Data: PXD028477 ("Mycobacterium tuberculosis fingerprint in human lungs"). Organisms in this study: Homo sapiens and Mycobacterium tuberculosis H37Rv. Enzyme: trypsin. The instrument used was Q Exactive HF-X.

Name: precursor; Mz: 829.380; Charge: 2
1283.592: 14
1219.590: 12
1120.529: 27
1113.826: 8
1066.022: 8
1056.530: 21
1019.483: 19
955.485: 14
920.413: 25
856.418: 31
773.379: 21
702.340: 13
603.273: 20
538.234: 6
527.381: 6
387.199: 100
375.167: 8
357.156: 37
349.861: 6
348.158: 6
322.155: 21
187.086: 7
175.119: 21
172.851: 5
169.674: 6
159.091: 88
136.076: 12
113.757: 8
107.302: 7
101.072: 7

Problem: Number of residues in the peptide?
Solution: A total of 14 residues.

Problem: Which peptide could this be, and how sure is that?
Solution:
1. STWYTVM(+15.99)AVTDPDR, 99%

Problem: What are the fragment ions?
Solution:
mz,ion
136.076,Imm-Y
159.091,Imm-W
175.119,y1
348.158,internal-TVM(+15.99)
357.156,b3-H2O
375.167,b3
387.199,y3
538.234,b4
603.273,y5
702.340,y6
773.379,y7
856.418,y8-CH4SO
920.413,y8
955.485,y9-CH4SO
1019.483,y9
1056.530,y10-CH4SO
1120.529,y10
1219.590,y11-CH4SO
1283.592,y11

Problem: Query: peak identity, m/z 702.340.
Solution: m/z 702.340 is labelled y6, which refers to the last 6 residues (VTDPDR), charge 1+.